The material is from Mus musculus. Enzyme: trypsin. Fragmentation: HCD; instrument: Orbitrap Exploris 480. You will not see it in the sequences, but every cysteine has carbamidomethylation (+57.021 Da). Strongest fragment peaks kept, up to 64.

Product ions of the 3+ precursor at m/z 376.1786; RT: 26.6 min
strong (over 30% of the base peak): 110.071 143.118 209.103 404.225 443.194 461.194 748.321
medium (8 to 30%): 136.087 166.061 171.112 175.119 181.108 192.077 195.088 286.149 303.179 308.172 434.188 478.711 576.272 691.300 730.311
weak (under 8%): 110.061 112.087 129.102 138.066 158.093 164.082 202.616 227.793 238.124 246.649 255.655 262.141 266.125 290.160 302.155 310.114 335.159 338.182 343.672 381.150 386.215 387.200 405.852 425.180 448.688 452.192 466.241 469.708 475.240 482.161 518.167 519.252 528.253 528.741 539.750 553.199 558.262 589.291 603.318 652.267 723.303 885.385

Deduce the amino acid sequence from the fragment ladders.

The precursor's neutral mass is 1125.514 Da, given m/z 376.1786 and charge 3+.

y series | from C-terminus | start H2O + H+ (19.018):
y1 175.119: +156.101 = R
y2 303.179: +128.060 = Q
y3 404.225: +101.046 = T
y4 519.252: +115.027 = D
y5 576.272: +57.020 = G
y6 691.300: +115.028 = D
y7 748.321: +57.021 = G
y8 885.385: +137.064 = H
From the final y ion to the whole peptide (MH+): 241.14 = tentatively L/I + Q, order unknown

b fragments, read from the N-terminus, starting with one proton (1.007):
b2 171.112: +170.105 = tentatively A + V, or G + L/I, order unknown
b? 723.303: +552.191 = a gap that this step does not resolve
Between the last b ion and the whole peptide (MH+ - H2O): 385.21 = a gap that this step does not resolve

Given the precursor mass, the b ion at 171.112 and the y ion at 885.385 break bonds that are 71.03 apart: A

What the steps support is [170.105]AHGDGDTQR; they leave the rest open.

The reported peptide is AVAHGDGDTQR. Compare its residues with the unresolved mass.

170.105 Da is AV, whose residues add up to 170.106.
Its calculated mass is 1125.516 Da, and the precursor gives 1125.514.

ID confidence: 99%
Peak annotations: immonium H (110.071); immonium R-17 (112.087); a(2) (143.118); y(1)-17 (158.093); b(2) (171.112); y(1) (175.119); int(AH-28) (181.108); int(HG) (195.088); y(3)^2 (202.616); int(AH) (209.103); int(AHG) (266.125); y(2)-17 (286.149); y(2) (303.179); int(VAH) (308.172); int(HGD) (310.114); int(AHGD) (381.150); y(3)-18 (386.215); y(3)-17 (387.200); y(3) (404.225); y(8)-18^2 (434.188); y(8)^2 (443.194); y(9)-18^2 (469.708); y(9)^2 (478.711); y(4) (519.252); y(10)^2 (528.253); y(5)-18 (558.262); y(5) (576.272); y(6) (691.300); b(8) (723.303); y(7)-18 (730.311); y(7) (748.321); y(8) (885.385)